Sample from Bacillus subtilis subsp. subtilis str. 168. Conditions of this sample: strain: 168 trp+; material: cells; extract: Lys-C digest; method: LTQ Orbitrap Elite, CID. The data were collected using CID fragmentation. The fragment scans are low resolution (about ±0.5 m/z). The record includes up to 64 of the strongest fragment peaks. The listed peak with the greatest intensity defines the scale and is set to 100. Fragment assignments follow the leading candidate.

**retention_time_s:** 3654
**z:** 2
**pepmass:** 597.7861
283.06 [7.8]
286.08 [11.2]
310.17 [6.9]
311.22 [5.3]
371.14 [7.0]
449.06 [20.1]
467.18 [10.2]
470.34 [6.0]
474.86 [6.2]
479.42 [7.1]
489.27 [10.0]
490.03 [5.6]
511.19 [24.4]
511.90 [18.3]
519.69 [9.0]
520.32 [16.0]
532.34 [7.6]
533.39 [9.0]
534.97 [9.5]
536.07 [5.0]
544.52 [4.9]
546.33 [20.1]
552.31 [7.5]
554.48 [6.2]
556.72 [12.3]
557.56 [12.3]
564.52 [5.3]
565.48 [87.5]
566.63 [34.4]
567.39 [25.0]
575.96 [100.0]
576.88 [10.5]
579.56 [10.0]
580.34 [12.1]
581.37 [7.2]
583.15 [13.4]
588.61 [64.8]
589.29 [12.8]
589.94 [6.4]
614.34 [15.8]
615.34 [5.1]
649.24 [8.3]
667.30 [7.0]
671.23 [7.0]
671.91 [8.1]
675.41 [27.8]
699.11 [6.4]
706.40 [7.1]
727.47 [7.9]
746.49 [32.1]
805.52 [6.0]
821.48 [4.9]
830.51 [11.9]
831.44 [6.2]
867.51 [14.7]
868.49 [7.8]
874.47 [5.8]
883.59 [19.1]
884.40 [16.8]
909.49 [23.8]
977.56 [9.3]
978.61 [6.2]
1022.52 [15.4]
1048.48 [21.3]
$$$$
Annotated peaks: 489.27 [y4], 546.33 [y5], 675.41 [y6], 746.49 [y7], 909.49 [y8], 1022.52 [y9], 511.90 [y9++], 286.08 [b2], 520.32 [b4], 649.24 [b5], 706.40 [b6], 821.48 [b7], 1048.48 [b9], 588.61 [precursor-H2O++]
Match: (+43.01)-EIYAEGDQVK
Conf.: fairly high
Modifications: carbamylation on the N-terminus
Elemental formula: C51H79N13O20
Intensity explained: 29%
Organism: Bacillus subtilis